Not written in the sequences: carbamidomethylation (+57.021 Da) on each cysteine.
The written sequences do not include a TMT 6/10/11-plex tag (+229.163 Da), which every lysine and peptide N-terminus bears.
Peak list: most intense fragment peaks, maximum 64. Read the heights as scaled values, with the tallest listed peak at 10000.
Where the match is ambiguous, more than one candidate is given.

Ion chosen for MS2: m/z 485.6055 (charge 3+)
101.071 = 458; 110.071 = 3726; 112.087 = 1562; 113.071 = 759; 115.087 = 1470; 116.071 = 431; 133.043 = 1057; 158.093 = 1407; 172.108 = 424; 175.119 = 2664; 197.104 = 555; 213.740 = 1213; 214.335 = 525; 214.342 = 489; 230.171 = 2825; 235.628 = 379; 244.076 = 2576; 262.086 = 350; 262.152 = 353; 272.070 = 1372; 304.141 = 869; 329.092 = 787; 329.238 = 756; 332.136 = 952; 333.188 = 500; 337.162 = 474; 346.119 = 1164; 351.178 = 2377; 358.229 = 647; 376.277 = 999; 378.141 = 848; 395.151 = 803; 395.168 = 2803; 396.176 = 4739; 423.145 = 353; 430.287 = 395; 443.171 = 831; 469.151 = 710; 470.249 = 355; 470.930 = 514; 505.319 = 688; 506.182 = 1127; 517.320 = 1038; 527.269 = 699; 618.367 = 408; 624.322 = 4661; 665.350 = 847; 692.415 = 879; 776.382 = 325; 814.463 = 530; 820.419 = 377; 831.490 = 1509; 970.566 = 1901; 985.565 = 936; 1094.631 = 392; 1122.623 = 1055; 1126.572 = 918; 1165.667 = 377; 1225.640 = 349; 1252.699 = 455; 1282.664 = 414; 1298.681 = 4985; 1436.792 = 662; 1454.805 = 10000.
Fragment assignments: 175.119 [y1 +R] | 262.152 [y2 +S] | 333.188 [y3 +A] | 470.249 [y4 +H] | 235.628 [y4²⁺] | 527.269 [y5 +G] | 624.322 [y6 +P] | 1126.572 [y11] | 329.238 [b1 +V] | 430.287 [b2 +T] | 517.320 [b3 +S] | 618.367 [b4 +T] | 831.490 [b6 +GR] | 985.565 [b8 +PG] | 1122.623 [b9 +H] | 158.093 [y1-NH3] | 820.419 [y8-NH3] | 814.463 [b6-NH3] | 1094.631 [a9] | 1454.805 [parent] | 110.071 [imm H] | 112.087 [imm R-NH3] | 230.171 [cleaved tag]
Candidate peptides:
* VTSTGRPGHASR - 0.99
PTMs: only the fixed ones; Formula: C57[13C]4H104N21[15N]O19; Calculated monoisotopic mass: 1453.7953 Da; Matched intensity: 46%; Bond coverage: 10 of 11; From protein: Aminoacylase-1 (ACY1, Q03154); Protein positions: 198-209; Organism: Homo sapiens; Residues the ladder does not order: G5-R6

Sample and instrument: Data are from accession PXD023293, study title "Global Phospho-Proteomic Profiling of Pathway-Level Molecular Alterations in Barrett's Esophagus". The sample is from Homo sapiens. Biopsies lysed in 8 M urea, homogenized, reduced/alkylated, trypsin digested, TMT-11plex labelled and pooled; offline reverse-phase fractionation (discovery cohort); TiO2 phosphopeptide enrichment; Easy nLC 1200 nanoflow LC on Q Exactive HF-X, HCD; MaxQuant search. Sample conditions: material: esophageal biopsy; multiplexed: Barrett's esophagus, paired adjacent normal and non-Barrett's control biopsies. Enzymatic digestion was performed using trypsin. MS instrument: Q Exactive HF-X. Peaks come from MaxQuant's processed lists, in which most multiply charged fragments are given as 1+.